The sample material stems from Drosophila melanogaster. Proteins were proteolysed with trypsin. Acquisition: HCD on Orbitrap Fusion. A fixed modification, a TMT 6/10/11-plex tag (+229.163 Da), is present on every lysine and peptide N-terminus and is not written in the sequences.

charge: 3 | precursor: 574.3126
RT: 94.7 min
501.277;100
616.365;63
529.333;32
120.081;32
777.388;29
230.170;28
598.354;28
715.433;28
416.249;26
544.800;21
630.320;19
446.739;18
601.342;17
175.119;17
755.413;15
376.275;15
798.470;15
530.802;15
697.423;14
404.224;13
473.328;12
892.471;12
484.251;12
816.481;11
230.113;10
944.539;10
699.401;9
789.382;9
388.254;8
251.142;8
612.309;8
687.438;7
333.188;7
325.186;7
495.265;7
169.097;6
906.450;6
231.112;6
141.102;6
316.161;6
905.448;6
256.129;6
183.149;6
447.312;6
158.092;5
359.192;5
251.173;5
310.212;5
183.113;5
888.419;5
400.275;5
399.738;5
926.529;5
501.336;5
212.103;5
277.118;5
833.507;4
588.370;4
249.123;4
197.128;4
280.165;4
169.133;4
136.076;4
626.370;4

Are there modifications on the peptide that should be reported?
Negative.

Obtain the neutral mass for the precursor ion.
1719.916 Da, calculated as (m/z − 1.00728) × 3.

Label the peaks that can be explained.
{"175.119": "y(1)", "333.188": "y(3)", "404.224": "y(4)", "501.277": "y(5)", "251.142": "y(5)^2", "630.320": "y(6)", "777.388": "y(7)", "905.448": "y(8)", "416.249": "b(1)", "529.333": "b(2)", "616.365": "b(3)", "715.433": "b(4)", "816.481": "b(5)", "944.539": "b(6)", "158.092": "y(1)-17", "316.161": "y(3)-17", "484.251": "y(5)-17", "612.309": "y(6)-18", "888.419": "y(8)-17", "598.354": "b(3)-18", "697.423": "b(4)-18", "798.470": "b(5)-18", "926.529": "b(6)-18", "388.254": "a(1)", "501.336": "a(2)", "588.370": "a(3)", "687.438": "a(4)", "141.102": "internal-PA-28", "169.097": "internal-PA", "212.103": "internal-TQ-18", "230.113": "internal-TQ", "249.123": "internal-FE-28", "256.129": "internal-PAS", "277.118": "internal-FE", "120.081": "Imm-F", "230.170": "whole tag", "906.450": "y(8)+i"}

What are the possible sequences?
#1 WISVTQFEPASAR, high, 99%